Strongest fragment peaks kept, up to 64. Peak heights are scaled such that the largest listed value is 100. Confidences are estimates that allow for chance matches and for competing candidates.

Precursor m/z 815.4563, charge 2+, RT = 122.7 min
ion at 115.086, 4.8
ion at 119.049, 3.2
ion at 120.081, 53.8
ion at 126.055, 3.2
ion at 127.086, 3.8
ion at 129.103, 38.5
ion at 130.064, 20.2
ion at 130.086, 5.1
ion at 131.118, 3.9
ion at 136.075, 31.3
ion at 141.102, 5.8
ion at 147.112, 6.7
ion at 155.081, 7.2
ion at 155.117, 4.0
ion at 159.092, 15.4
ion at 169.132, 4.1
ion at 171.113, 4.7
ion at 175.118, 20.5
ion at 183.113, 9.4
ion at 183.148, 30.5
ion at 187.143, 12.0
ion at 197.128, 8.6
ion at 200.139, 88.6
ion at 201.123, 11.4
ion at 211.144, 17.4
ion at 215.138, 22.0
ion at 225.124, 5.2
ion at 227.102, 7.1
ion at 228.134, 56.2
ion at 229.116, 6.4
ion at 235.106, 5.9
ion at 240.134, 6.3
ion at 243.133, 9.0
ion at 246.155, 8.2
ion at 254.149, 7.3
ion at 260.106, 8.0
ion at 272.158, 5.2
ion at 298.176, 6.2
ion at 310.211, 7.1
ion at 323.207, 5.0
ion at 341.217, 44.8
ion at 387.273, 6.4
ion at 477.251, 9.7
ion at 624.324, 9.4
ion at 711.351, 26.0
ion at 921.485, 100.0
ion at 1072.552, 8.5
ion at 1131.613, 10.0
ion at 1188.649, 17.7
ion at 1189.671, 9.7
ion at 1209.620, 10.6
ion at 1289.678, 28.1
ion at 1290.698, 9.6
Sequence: NLLTGPIPLSFGC(cam)LK (99%)
Modifications: carbamidomethylation on C13
Observed mass: 1628.898 Da
Residues the ladder does not order: N1-L2, P6-I7, P8-L9, G12-L14
Peak assignments: imm F 120.08 | internal GP-CO 127.09 | y1-H2O+ 129.10 | y1-NH3+ 130.09 | y1+ 147.11 | internal GP 155.08 | internal LS-H2O 183.11 | internal PI-CO 183.15 | internal LT-CO 187.14 | internal LT-H2O 197.13 | a2+ 200.14 | internal LS 201.12 | internal PI 211.14 | internal LT 215.14 | b2+ 228.13 | internal SF 235.11 | internal LTG-H2O 254.15 | internal LTG 272.16 | internal PLS 298.18 | b3-H2O+ 323.21 | b3+ 341.22 | y4+ 477.25 | y5+ 624.32 | y6+ 711.35 | y8+ 921.49 | y10+ 1131.61 | y11+ 1188.65 | y12+ 1289.68

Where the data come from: The sample was obtained from Glycine max. The sample: material: leaf; setting: growth chamber, vermiculite; time: 28 days after planting. Protein cleavage by trypsin. These spectra were measured on Q Exactive HF.